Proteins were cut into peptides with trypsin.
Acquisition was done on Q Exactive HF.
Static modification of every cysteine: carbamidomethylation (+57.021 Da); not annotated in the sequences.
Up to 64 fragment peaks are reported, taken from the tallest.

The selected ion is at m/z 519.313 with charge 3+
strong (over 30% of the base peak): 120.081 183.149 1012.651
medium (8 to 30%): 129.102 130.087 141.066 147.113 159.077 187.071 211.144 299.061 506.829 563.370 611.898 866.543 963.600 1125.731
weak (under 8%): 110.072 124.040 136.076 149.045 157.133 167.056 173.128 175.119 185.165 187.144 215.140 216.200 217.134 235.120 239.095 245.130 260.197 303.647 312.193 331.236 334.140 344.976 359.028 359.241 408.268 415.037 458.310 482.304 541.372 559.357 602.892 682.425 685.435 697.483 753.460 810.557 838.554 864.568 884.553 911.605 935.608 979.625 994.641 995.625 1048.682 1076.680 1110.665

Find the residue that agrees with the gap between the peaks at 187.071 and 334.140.
The difference is 147.069, which corresponds to phenylalanine (F), residue mass 147.068.

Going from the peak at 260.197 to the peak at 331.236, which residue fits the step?
The spacing of 71.039 matches alanine (A), whose residue mass is 71.037.

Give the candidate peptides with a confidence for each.
GEFPITTLRPIAIK - 99%

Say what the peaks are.
imm(F): 120.081
y1-H2O: 129.102
y1-NH3: 130.087
y1: 147.113
a2: 159.077
int. PI-CO: 183.149
b2: 187.071
int. IT-CO: 187.144
int. PI: 211.144
int. IT: 215.140
int. FP-CO: 217.134
int. FP: 245.130
y2: 260.197
int. PIT: 312.193
y3: 331.236
b3: 334.140
y11 3+: 408.268
y9 2+: 506.829
y5: 541.372
y10 2+: 563.370
y11-H2O 2+: 602.892
y11 2+: 611.898
int. PITTLR: 682.425
y12 2+: 685.435
y7: 810.557
y8: 911.605
y9-H2O: 994.641
y9-NH3: 995.625
y9: 1012.651
y10: 1125.731